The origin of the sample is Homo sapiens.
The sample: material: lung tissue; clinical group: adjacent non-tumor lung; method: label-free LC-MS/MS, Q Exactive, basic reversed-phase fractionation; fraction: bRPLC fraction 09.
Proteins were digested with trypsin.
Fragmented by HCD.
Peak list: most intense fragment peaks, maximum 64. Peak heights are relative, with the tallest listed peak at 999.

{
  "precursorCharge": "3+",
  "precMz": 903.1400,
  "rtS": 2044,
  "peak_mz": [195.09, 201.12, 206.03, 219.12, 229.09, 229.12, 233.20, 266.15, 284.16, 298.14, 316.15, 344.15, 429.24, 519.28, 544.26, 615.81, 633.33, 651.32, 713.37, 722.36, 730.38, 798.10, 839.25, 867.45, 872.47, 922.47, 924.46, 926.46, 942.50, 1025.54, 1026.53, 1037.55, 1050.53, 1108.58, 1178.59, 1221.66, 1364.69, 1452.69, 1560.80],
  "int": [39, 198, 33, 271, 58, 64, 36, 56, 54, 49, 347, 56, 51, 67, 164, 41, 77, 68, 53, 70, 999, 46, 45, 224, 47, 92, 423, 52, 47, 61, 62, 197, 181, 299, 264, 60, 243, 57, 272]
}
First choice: SLDLDISKTNVN(+0.98)GGAIALGHPLGGSGSR
Estimated confidence: 70%
Competing matches: SLDLDISKTN(+0.98)VNGGAIALGHPLGGSGSR (15%)
The fragments leave the site open.
Observed mass: 2706.398 Da
Fragment matches for the first candidate:
633.33	y7
730.38	y8 +P
867.45	y9 +H
924.46	y10 +G
1037.55	y11 +L
519.28	y11++
1108.58	y12 +A
1221.66	y13 +I
201.12	b2 +SL
316.15	b3 +D
429.24	b4 +L
544.26	b5 +D
872.47	b8 +ISK
651.32	b12++
713.37	y8-NH3
298.14	b3-H2O
195.09	GH internal
229.12	LD internal
344.15	DLD internal